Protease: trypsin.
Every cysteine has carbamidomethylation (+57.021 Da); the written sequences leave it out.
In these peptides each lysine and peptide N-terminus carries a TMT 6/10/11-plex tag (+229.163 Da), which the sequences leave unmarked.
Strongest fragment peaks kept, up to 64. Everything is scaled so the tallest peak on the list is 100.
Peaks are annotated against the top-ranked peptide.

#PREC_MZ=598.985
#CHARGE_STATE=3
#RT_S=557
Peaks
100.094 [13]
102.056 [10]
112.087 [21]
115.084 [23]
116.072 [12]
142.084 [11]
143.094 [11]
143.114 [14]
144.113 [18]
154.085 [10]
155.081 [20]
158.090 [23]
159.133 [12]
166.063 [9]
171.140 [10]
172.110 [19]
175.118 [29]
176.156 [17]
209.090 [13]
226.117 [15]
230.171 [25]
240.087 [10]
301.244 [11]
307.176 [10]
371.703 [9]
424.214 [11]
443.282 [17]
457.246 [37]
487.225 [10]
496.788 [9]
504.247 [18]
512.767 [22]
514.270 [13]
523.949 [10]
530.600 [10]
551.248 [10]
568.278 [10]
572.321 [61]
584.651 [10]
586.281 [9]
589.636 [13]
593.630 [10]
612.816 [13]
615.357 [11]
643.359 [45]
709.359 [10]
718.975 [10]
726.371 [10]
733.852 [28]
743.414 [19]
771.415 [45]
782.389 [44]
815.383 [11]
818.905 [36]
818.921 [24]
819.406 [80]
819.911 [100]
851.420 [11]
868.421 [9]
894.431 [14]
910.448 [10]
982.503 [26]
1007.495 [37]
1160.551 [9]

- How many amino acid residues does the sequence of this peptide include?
  It has 15 residues.

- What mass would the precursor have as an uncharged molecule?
  Evaluating 3 × (m/z − 1.00728) gives 1793.933 Da.

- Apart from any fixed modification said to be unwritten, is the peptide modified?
  Modifications to report: none.

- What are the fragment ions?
  y1 +R: 175.12
y5: 457.25
y6^2+ +R: 307.18
y7^2+ +E: 371.70
y10^2+ +PQG: 512.77
y14^2+: 733.85
b2 +VN: 443.28
b3 +E: 572.32
b4 +A: 643.36
b5 +Q: 771.42
y1-NH3: 158.09
y8-NH3: 782.39
y9-NH3: 910.45
y10-NH3: 1007.50
y10-NH3^2+: 504.25
y11-NH3^2+: 568.28
b11-H2O^2+: 709.36
a1: 301.24
internal PAG: 226.12
imm(E): 102.06
imm(R-NH3): 112.09
whole tag: 230.17

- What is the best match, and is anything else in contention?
  VNEAQPQGERPAGGR (0.99)

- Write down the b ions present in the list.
  b2, b3, b4 and b5.

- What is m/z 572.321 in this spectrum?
  Peak at m/z 572.321, assigned b3: the first 3 residues (VNE), charge 1+.